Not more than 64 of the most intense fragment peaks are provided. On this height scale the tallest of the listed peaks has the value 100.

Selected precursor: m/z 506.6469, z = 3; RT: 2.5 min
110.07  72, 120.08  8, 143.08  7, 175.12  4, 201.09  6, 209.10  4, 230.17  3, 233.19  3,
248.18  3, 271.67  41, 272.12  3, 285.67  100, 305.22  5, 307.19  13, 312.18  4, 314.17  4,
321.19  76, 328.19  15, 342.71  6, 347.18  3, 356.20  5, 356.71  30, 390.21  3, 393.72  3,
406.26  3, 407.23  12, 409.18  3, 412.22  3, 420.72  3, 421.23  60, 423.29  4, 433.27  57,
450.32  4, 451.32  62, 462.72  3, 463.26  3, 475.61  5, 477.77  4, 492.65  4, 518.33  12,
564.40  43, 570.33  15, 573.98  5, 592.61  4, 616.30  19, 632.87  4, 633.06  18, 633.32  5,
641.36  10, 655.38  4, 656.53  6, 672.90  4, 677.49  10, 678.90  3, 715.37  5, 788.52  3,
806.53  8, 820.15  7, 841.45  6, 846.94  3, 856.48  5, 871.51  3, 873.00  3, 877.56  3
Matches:
* [TMTpro]-QHAAELIK[TMTpro], probability 99%
Chemical formula: C56[13C]14H118N14[15N]4O18
Share of listed intensity explained: 70%
Bond coverage: 7 of 7
Protein match: Programmed cell death 6-interacting protein (PDCD6IP, Q8WUM4)
Organism: Homo sapiens
Cleavage: one end was not made by the enzyme
Labelled peaks:
110.07  72 (immonium H), 120.08  8 (n/a), 143.08  7 (int AA), 175.12  4 (n/a), 201.09  6 (int AE), 209.10  4 (int HA), 230.17  3 (n/a), 233.19  3 (n/a),
248.18  3 (n/a), 271.67  41 (n/a), 272.12  3 (int AAE), 285.67  100 (b2²⁺), 305.22  5 (intact tag), 307.19  13 (n/a), 312.18  4 (b3-H2O²⁺), 314.17  4 (int AEL),
321.19  76 (b3²⁺), 328.19  15 (n/a), 342.71  6 (n/a), 347.18  3 (n/a), 356.20  5 (n/a), 356.71  30 (b4²⁺), 390.21  3 (n/a), 393.72  3 (n/a),
406.26  3 (n/a), 407.23  12 (n/a), 409.18  3 (int HAAE), 412.22  3 (b5-H2O²⁺), 420.72  3 (n/a), 421.23  60 (b5²⁺), 423.29  4 (n/a), 433.27  57 (b1),
450.32  4 (n/a), 451.32  62 (y1), 462.72  3 (n/a), 463.26  3 (n/a), 475.61  5 (n/a), 477.77  4 (b6²⁺), 492.65  4 (n/a), 518.33  12 (n/a),
564.40  43 (y2), 570.33  15 (b2), 573.98  5 (n/a), 592.61  4 (n/a), 616.30  19 (n/a), 632.87  4 (n/a), 633.06  18 (n/a), 633.32  5 (n/a),
641.36  10 (b3), 655.38  4 (n/a), 656.53  6 (n/a), 672.90  4 (n/a), 677.49  10 (y3), 678.90  3 (n/a), 715.37  5 (n/a), 788.52  3 (y4-H2O),
806.53  8 (y4), 820.15  7 (n/a), 841.45  6 (b5), 846.94  3 (n/a), 856.48  5 (n/a), 871.51  3 (n/a), 873.00  3 (n/a), 877.56  3 (y5)

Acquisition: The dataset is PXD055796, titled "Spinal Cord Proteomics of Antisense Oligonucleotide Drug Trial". Material from Homo sapiens was analysed. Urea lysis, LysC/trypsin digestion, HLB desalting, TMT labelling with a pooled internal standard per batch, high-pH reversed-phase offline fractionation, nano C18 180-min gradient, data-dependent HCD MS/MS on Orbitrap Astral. The sample: run type: fraction series; material: spinal cord tissue; extract: high-pH reversed-phase peptide fraction; fraction: 86. Enzyme used for proteolysis: trypsin. The mass spectrometer used was Orbitrap Astral, with HCD as the fragmentation method.